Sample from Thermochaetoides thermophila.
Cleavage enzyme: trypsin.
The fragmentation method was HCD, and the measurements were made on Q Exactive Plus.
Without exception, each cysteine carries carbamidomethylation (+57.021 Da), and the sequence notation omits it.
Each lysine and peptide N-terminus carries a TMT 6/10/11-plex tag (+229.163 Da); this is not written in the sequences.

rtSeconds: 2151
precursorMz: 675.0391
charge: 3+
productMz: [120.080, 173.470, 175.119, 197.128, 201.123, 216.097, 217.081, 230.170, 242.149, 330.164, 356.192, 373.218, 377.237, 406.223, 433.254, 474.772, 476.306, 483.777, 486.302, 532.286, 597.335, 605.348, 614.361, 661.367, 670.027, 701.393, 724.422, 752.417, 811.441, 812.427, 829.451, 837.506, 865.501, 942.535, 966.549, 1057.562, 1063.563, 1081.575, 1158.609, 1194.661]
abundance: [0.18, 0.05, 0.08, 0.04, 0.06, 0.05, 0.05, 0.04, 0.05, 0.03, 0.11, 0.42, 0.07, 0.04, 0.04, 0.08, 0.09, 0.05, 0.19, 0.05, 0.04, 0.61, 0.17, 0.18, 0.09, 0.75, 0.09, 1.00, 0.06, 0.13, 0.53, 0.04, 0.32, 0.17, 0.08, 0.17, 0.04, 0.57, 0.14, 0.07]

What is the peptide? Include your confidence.
FVEFLTDLQSQLPTR [high]

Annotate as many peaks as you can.
imm. F: 120.08
y1: 175.12
int QS: 216.10
int TD: 217.08
intact tag: 230.17
int LQ: 242.15
int LTD: 330.16
y3-NH3: 356.19
y3: 373.22
b1: 377.24
y7-H2O++: 406.22
b2: 476.31
y4: 486.30
y5-NH3: 597.34
b3: 605.35
y5: 614.36
y6: 701.39
a4: 724.42
b4: 752.42
y7-H2O: 811.44
y7-NH3: 812.43
y7: 829.45
a5: 837.51
b5: 865.50
y8: 942.54
b6: 966.55
y9: 1057.56
b7-H2O: 1063.56
b7: 1081.58
y10: 1158.61
b8: 1194.66

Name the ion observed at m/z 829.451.
You are looking at y7 at m/z 829.451, which corresponds to the last 7 residues (QSQLPTR), charge 1+.

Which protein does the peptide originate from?
Pre-mRNA-splicing factor (CTHT_0071530, G0SFN9, Chaetomium thermophilum), residues 234 to 248.

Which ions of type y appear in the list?
y1, y3, y4, y5, y6, y7, y8, y9 and y10.